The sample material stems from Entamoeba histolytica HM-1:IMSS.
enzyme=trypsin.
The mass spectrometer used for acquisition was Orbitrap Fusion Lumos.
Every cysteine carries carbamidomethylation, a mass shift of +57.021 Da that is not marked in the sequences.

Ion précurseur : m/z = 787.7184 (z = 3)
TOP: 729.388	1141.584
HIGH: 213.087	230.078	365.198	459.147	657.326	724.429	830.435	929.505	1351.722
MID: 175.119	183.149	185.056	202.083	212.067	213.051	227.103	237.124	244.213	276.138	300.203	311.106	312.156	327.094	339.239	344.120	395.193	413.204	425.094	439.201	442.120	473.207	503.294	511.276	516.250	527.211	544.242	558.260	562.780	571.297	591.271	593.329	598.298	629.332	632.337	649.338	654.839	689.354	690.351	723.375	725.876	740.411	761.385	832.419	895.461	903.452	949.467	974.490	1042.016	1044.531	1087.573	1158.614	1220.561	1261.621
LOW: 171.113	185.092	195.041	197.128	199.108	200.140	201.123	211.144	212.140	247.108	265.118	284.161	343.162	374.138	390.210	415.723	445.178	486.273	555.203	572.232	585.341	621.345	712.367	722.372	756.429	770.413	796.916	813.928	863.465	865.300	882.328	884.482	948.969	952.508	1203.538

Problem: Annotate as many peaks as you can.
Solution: 175.12 y1 +R, 390.21 y3 +QS, 503.29 y4 +I, 632.34 y5 +E, 729.39 y6 +P, 365.20 y6 2+, 830.44 y7 +T, 415.72 y7 2+, 929.51 y8 +V, 1044.53 y9 +D, 1141.58 y10 +P, 571.30 y10 2+, 1351.72 y12 +PI, 740.41 y13 2+ +K, 813.93 y14 2+ +M(ox), 895.46 y15 2+ +Y, 230.08 b2 +DN, 344.12 b3 +N, 459.15 b4 +D, 572.23 b5 +I, 882.33 b7 +YM(ox), 1220.56 b10 +KPI, 712.37 y6-NH3, 562.78 y10-NH3 2+, 863.47 y15-CH4SO 2+, 212.07 b2-H2O, 213.05 b2-NH3, 327.09 b3-NH3, 442.12 b4-NH3, 555.20 b5-NH3, 865.30 b7-NH3, 1203.54 b10-NH3, 202.08 a2, 171.11 internal TP-CO, 183.15 internal PI-CO, 185.09 internal PD-CO, 199.11 internal TP, 201.12 internal VT, 211.14 internal PI, 213.09 internal PD, 227.10 internal PE, 276.14 internal M(ox)K, 311.11 internal YM(ox), 312.16 internal PDV, 339.24 internal KPI, 343.16 internal NDI, 413.20 internal PDVT, 439.20 internal YM(ox)K, 486.27 internal M(ox)KPI

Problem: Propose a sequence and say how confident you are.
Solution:
1. DNNDIYM(ox)KPIPDVTPEIQSR (prob. 0.99)

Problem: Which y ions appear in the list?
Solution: y1, y3, y4, y5, y6, y7, y8, y9, y10, y12, y13, y14 and y15.

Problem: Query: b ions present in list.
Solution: b2, b3, b4, b5, b7 and b10.